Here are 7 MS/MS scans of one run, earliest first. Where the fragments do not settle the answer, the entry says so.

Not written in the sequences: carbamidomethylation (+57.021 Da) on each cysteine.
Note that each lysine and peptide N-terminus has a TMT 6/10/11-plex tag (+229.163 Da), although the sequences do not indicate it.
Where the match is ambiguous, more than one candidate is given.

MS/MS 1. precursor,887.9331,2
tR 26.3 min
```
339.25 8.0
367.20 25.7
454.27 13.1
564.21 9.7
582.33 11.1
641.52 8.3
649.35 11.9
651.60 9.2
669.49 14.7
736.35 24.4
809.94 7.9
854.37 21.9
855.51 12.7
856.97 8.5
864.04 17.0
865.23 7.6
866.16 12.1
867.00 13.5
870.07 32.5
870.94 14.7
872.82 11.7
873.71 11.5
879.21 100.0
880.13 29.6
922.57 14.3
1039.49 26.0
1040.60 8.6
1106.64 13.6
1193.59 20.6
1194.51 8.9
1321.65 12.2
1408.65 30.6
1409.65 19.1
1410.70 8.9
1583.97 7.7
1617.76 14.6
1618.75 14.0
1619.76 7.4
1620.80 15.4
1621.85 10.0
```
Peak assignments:
ion	m/z
precursor-H2O++	879.21
y14	1408.65
b8	1039.49
b1	367.20
y7	736.35
b6	854.37
y12	1193.59
y14 isotope	1409.65
b4 or b11-H2O++	669.49
y11	1106.64
b2	454.27
b6 isotope	855.51
y13	1321.65
y6	649.35
b3	582.33
b3-H2O or b9++	564.21
y12 isotope	1194.51
b8 isotope	1040.60
a1	339.25
Candidate sequences: {"HSQSGQGQSTQTGSR": 0.99}
Chemical formula: C66[13C]4H116N25[15N]O28
Calculated mass: 1773.8557 Da
Share of listed intensity explained: 59%
Bond coverage: 7 of 14
Organism: Homo sapiens

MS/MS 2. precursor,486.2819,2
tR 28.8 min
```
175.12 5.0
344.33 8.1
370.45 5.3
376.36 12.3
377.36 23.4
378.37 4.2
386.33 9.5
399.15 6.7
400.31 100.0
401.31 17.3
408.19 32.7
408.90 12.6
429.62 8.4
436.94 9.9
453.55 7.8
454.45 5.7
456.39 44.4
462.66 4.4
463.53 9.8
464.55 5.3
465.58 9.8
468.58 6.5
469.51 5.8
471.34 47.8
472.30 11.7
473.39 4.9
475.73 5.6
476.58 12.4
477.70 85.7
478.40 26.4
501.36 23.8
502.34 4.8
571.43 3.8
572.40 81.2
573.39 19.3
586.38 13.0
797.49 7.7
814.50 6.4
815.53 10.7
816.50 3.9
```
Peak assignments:
ion	m/z
y4	400.31
precursor-H2O++	477.70
b3	572.40
y5	471.34
b2	501.36
b3 isotope	573.39
y4 isotope	401.31
y6	586.38
y5 isotope	472.30
b1	386.33
b6	797.49
y1	175.12
b2 isotope	502.34
Candidate sequences: {"RDAPAGR": 0.95}
Chemical formula: C37[13C]4H71N14[15N]O12
Calculated mass: 970.5511 Da
Share of listed intensity explained: 59%
Bond coverage: 4 of 6
Organism: Homo sapiens

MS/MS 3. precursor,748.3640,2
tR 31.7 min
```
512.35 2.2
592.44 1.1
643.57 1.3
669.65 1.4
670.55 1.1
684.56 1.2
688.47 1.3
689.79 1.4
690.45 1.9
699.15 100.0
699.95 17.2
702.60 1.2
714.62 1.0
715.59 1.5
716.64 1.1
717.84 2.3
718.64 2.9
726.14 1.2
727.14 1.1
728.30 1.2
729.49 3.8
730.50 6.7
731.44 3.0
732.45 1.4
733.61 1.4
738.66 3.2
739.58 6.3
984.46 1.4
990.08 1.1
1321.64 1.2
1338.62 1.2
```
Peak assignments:
ion	m/z
precursor-H2O++	739.58
y4	512.35
Candidate sequences: {"SGPHCSESIHR": 0.90}
Chemical formula: C58[13C]4H99N20[15N]O20S
Calculated mass: 1494.7201 Da
Share of listed intensity explained: 5%
Bond coverage: 1 of 10
Organism: Homo sapiens

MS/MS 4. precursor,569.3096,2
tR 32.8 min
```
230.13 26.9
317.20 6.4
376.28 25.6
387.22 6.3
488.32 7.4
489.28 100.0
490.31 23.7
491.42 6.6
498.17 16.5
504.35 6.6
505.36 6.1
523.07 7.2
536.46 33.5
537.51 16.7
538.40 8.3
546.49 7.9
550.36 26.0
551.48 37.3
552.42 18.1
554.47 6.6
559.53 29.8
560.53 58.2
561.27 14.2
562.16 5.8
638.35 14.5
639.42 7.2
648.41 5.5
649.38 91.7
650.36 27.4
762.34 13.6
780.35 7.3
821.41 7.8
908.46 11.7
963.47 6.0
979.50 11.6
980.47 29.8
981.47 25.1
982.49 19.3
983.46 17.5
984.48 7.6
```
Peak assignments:
ion	m/z
b3	489.28
y4	649.38
precursor-H2O++	560.53
y4 isotope	650.36
y1	376.28
b3 isotope	490.31
precursor-NH3++	561.27
b6	762.34
y6	821.41
y2-NH3	488.32
b1	317.20
y2	505.36
Candidate sequences: {"SGDGSEK": 0.95}
Chemical formula: C41[13C]8H82N10[15N]2O18
Calculated mass: 1136.6079 Da
Share of listed intensity explained: 47%
Bond coverage: 4 of 6
Organism: Homo sapiens

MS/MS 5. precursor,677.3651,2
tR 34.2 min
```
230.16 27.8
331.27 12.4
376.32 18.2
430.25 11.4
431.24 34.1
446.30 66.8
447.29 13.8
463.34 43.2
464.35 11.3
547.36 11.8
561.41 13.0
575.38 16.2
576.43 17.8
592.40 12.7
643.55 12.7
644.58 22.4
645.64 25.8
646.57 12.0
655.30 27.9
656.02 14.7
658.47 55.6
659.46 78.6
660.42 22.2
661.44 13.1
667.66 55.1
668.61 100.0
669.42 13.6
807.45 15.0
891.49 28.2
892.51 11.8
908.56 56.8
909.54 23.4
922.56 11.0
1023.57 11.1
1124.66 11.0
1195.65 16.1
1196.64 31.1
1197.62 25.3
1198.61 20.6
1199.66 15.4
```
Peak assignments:
ion	m/z
precursor-H2O++	668.61
b2	446.30
y6	908.56
y2	463.34
b6	891.49
y6 isotope	909.54
y1	376.32
y3-NH3	575.38
y5	807.45
b2 isotope	447.29
y3	592.40
b1	331.27
b3	547.36
b6 isotope	892.51
y2 isotope	464.35
y7	1023.57
Candidate sequences: {"TDTSQESK": 0.99}
Chemical formula: C50[13C]8H98N12[15N]2O22
Calculated mass: 1352.7189 Da
Share of listed intensity explained: 43%
Bond coverage: 6 of 7
Organism: Homo sapiens

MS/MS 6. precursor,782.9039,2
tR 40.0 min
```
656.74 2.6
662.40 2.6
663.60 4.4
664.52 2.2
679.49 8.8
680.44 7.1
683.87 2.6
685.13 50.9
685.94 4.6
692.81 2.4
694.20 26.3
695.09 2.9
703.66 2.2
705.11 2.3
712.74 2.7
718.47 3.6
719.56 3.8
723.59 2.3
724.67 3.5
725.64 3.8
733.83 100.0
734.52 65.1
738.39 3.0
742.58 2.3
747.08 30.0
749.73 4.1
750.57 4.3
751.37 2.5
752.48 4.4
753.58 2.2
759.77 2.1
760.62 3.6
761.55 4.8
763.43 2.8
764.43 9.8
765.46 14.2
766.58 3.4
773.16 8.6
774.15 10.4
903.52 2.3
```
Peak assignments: no ion series assigned
Candidate sequences: no peptide assigned

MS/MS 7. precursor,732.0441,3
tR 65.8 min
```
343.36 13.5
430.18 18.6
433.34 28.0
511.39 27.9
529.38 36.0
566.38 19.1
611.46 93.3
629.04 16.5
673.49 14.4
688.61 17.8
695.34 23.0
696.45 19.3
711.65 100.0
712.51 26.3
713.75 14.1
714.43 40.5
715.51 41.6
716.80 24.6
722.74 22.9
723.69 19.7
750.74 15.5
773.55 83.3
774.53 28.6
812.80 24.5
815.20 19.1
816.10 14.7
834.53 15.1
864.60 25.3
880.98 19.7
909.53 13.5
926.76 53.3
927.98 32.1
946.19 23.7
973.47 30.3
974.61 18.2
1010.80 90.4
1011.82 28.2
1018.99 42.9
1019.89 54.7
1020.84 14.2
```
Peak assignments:
ion	m/z
y12++	711.65
y10++	611.46
b16++	1010.80
b5	773.55
y16++	926.76
b7	973.47
b5 isotope	774.53
y8++	511.39
b14++	864.60
y14++	812.80
b15++	946.19
y5	695.34
b13++	815.20
y4	566.38
b7 isotope	974.61
b12++	750.74
b1	343.36
Candidate sequences: {"LVESDAEAEAVREVYER": 0.99}
Chemical formula: C91[13C]4H153N24[15N]O34
Calculated mass: 2193.1116 Da
Share of listed intensity explained: 54%
Bond coverage: 10 of 16
Organism: Homo sapiens

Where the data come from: Origin (species): Homo sapiens. Sample conditions: strain: SK-N-SH; material: cells; extract: streptavidin enrichment of probe-labelled proteins, tryptic peptides; fraction: fraction 1. Digestion: trypsin. Instrument: Orbitrap Fusion, CID. MS2 resolution: low (0.5 m/z tolerance).